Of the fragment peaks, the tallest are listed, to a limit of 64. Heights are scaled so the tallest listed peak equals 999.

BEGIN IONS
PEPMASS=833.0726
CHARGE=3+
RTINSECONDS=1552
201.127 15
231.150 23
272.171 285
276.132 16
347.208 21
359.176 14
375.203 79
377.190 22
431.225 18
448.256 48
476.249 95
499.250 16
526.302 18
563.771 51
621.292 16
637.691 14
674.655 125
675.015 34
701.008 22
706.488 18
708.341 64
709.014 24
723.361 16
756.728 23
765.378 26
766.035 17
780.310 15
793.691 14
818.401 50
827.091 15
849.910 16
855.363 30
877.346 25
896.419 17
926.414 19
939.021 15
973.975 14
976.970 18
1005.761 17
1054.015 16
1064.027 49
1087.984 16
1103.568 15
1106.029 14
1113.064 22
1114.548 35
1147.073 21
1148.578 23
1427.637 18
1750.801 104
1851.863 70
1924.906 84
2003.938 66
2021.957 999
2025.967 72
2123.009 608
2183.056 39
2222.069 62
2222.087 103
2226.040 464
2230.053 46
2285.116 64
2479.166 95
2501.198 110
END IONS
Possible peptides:
1. GFAVTPPELTKDDERYPGHDPR (prob. 90%)
Chemical formula: C110H165N31O36
Mass error: -3.0 ppm
Matched intensity: 65%
Bonds covered: 10 of 21
Species: Escherichia coli
Observed mass: 2496.196 Da
Order not shown by the fragments: G1-F2, P7-E8, L9-D12, R15-D20, P21-R22
Peak assignments: 272.171 y2 | 276.132 b3 | 347.208 a4 | 375.203 b4 | 448.256 a5 | 476.249 b5 | 499.250 y8^2 | 563.771 y9^2 | 621.292 y10^2 | 849.910 y14^2 | 1147.073 y20^2 | 1924.906 y16 | 2003.938 y17-H2O | 2021.957 y17 | 2123.009 y18 | 2222.087 y19 | 2226.040 b20

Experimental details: Organisms in this study: Saccharomyces cerevisiae and Escherichia coli str. K-12 substr. W3110. The sample: extract: newly synthesised protein eluate (amino acid-blocked streptavidin beads). For digestion, trypsin was used. Run on Bruker Daltonics timsTOF series.